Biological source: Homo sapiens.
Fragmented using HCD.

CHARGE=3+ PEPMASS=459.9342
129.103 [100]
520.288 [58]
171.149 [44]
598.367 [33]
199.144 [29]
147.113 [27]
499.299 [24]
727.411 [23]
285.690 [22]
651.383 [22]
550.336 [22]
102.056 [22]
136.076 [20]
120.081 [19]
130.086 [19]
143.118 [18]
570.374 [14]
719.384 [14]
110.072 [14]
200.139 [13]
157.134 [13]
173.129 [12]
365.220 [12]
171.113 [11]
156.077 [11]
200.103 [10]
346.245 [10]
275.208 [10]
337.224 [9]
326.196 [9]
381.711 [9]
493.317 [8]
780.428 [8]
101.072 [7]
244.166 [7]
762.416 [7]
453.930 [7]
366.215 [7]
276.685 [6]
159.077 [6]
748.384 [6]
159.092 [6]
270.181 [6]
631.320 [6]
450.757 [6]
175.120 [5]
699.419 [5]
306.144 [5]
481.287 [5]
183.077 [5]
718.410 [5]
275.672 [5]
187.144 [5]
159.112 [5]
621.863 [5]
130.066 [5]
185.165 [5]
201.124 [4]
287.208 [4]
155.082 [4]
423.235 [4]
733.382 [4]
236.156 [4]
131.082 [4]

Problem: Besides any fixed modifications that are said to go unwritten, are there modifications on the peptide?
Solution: No reportable modification.

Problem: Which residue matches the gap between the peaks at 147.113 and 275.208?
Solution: The observed gap, 128.095, agrees with the residue mass of lysine (K), 128.095.

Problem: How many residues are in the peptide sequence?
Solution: The peptide is 13 residues long.

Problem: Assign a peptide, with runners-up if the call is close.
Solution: ALRASVETGFAKK [near certain]

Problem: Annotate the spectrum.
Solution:
ion	m/z
immonium E	102.056
immonium F	120.081
y1-H2O	129.103
y1-NH3	130.086
y1	147.113
a2	157.134
y2	275.208
y5²⁺	275.672
int TGF	306.144
y6²⁺	326.196
y3	346.245
y7-H2O²⁺	381.711
prec-H2O³⁺	453.930
b5-H2O	481.287
y4	493.317
b5	499.299
y5	550.336
a6	570.374
b6	598.367
y6	651.383
a7	699.419
b7	727.411
y7-H2O	762.416
y7	780.428

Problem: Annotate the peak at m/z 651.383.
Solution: The ion at m/z 651.383 is y6, corresponding to the last 6 residues (TGFAKK), charge 1+.